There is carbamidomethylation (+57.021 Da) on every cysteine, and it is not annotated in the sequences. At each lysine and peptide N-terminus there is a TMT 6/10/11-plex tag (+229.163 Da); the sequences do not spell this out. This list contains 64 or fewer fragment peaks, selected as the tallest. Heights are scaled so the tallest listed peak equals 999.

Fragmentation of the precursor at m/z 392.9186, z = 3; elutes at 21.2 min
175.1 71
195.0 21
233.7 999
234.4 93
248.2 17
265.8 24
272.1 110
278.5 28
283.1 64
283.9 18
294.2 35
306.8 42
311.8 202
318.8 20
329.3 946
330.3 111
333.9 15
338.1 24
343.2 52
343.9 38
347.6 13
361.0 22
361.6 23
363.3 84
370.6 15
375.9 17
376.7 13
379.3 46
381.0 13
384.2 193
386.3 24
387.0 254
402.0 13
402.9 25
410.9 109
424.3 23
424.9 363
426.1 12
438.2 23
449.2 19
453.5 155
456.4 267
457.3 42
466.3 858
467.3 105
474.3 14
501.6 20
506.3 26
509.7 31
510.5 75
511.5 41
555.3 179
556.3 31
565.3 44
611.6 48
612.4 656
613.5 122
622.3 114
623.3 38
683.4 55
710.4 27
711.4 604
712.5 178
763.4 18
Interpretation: LLVGVHGPR
ID confidence: very high, 99%
Mods: only the fixed ones | Formula: C51[13C]4H94N15[15N]O12 | Error: -0.2 ppm | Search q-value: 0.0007 | Protein match: Filamin-A (FLNA, P21333) | Taxon: Homo sapiens | Measured neutral mass: 1175.734 Da | Specificity: one end was not made by the enzyme | Residues whose order the peaks leave open: none
Identified fragments: y4^2 233.7, y3 329.3, y4 466.3, b4 612.4, b5 711.4, b6^2 424.9, b2 456.4, parent-H2O^3 387.0, y6^2 311.8, b3 555.3, b5 iso1 712.5, b7^2 453.5, b4 iso1 613.5, y6 622.3, y2 272.1, y4 iso1 467.3, y1 175.1, y5^2 283.1, b1 343.2, y5 565.3, b2 iso1 457.3, b4^2 306.8, y6 iso1 623.3, b3 iso1 556.3

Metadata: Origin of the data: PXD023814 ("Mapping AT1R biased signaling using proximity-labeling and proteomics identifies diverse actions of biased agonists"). The specimen is from Homo sapiens. Conditions of this sample: material: cells (streptavidin-enriched proximity-labeled proteins); genotype: doxycycline-inducible AT1R-APEX overexpression; extract: biotin-streptavidin enrichment; method: TMT multiplexed labeling, Orbitrap. Digestion was done with trypsin. For these spectra the fragmentation method was CID. The fragment scans are low resolution (about ±0.5 m/z).